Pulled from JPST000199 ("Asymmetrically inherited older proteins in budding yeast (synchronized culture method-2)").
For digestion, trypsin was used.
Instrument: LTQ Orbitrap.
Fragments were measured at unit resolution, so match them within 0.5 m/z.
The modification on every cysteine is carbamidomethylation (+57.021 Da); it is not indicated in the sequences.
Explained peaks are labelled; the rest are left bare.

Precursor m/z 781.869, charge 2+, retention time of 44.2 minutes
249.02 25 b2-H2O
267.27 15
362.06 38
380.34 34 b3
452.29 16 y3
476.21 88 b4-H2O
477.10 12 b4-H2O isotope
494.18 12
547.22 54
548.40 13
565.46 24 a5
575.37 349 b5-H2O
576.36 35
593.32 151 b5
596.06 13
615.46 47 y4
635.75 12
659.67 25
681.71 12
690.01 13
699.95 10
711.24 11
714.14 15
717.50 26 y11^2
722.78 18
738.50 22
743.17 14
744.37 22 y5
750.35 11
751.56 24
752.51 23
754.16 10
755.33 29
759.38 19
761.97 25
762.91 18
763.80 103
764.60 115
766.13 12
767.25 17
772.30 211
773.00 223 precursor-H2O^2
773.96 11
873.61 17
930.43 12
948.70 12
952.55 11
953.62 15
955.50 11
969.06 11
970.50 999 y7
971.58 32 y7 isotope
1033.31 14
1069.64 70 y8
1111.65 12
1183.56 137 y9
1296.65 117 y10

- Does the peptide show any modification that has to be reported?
  No modifications to list.

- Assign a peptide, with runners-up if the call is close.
    EHINVPEEYYNR [0.99]

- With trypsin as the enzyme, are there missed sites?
  None.

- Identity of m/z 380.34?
  Assignment for m/z 380.34: b3, i.e. the first 3 residues (EHI), charge 1+.